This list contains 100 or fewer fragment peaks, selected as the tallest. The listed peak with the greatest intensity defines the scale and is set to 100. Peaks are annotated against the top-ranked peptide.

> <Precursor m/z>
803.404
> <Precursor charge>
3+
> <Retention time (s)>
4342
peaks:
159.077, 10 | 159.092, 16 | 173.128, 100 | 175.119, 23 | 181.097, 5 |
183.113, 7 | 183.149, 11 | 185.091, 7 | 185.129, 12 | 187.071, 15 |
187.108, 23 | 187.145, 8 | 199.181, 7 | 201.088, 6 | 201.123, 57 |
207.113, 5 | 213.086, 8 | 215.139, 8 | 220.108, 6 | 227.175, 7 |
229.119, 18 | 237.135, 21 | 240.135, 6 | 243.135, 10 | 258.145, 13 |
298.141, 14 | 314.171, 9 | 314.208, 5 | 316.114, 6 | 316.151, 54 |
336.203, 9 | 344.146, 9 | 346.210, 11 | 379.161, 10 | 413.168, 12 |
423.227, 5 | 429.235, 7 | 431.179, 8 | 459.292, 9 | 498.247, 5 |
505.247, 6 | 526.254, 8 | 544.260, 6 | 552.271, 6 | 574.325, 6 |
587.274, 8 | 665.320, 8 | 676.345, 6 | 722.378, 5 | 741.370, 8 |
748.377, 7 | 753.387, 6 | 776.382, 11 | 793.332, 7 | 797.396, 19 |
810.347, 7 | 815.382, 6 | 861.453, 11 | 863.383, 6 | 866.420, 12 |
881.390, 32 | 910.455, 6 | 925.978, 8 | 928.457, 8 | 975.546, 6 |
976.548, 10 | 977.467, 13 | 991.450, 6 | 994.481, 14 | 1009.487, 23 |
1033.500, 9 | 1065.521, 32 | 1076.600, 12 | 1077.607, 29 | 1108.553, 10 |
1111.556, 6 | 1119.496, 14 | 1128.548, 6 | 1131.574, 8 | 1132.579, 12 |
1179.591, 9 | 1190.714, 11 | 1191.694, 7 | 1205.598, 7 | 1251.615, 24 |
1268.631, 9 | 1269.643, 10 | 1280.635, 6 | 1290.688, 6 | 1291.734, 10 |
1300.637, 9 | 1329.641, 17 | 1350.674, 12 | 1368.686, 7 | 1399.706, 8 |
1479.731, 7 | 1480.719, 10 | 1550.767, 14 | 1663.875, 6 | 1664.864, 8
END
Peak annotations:
y3 423.227
y4 552.271
y6 810.347
y7 881.390
y8 1009.487
y8 2+ 505.247
y9 1108.553
y10 1179.591
y11 1280.635
y12 2+ 676.345
y13 1480.719
y14 2+ 797.396
y15 2+ 861.453
y16 2+ 925.978
y19 2+ 1111.556
b2 187.071
b3 316.114
b7 815.382
b8 928.457
b10 1128.548
b12 1300.637
b13 1399.706
y2-H2O 258.145
y6-NH3 793.332
y7-H2O 863.383
b8-H2O 910.455
a2 159.077
int. LEA 314.171
Top hit: GEEELEKLEATAVKAEEEFEK
Match probability: 0.90
PTMs: none | Formula: C104H166N24O41 | Calculated monoisotopic mass: 2407.1642 Da | Matched intensity: 23% | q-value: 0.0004 | Order not shown by the fragments: G1-E2, E4-L5, F19-K21

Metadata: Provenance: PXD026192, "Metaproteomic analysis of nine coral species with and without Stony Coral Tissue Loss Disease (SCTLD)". Experimental condition: organism: Pseudodiploria strigosa; material: coral nubbin (tissue with skeleton). Digest: trypsin. Acquisition was done on Orbitrap Fusion Lumos.